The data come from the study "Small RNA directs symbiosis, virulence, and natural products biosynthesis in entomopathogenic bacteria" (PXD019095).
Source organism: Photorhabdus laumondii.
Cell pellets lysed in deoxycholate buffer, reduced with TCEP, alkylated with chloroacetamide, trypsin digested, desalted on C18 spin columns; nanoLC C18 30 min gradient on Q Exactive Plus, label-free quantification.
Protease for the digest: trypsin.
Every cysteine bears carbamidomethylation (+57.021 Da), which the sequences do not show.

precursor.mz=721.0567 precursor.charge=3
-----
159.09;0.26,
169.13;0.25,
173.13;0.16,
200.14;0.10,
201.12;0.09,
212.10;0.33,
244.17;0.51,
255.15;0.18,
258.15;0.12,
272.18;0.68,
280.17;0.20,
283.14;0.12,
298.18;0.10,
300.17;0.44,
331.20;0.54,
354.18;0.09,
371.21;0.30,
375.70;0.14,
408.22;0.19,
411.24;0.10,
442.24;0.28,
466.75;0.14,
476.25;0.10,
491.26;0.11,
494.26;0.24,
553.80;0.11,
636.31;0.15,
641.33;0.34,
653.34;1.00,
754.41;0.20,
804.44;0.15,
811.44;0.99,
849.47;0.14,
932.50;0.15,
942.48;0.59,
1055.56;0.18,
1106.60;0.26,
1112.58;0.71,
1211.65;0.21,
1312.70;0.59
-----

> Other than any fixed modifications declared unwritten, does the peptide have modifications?
None.

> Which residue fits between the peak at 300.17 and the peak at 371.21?
Gap: 71.04 | Match: alanine (A) | Residue mass: 71.04

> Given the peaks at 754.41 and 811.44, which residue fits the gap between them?
Measured gap 57.03 versus residue mass 57.02: a match to glycine (G).

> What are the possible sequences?
1. WLAAPNPVTVGLMGLFYSPK | 0.99

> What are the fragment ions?
m/z 244.17: y2
m/z 331.20: y3
m/z 494.26: y4
m/z 641.33: y5
m/z 754.41: y6
m/z 811.44: y7
m/z 942.48: y8
m/z 1055.56: y9
m/z 1112.58: y10
m/z 1211.65: y11
m/z 1312.70: y12
m/z 300.17: b2
m/z 371.21: b3
m/z 442.24: b4
m/z 653.34: b6
m/z 849.47: b8
m/z 1106.60: b11
m/z 476.25: y4-H2O
m/z 636.31: b6-NH3
m/z 932.50: b9-H2O
m/z 272.18: a2
m/z 173.13: VT-CO internal
m/z 201.12: VT internal
m/z 212.10: PN internal
m/z 258.15: TVG internal
m/z 280.17: PVT-H2O internal
m/z 283.14: APN internal
m/z 298.18: PVT internal
m/z 354.18: AAPN internal
m/z 408.22: PNPV internal
m/z 159.09: Imm-W

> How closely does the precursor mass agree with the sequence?
The calculated m/z equals 721.0553; accordingly, the error equals +1.9 ppm.

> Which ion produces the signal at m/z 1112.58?
The signal at m/z 1112.58 is annotated y10: the last 10 residues (GLMGLFYSPK), charge 1+.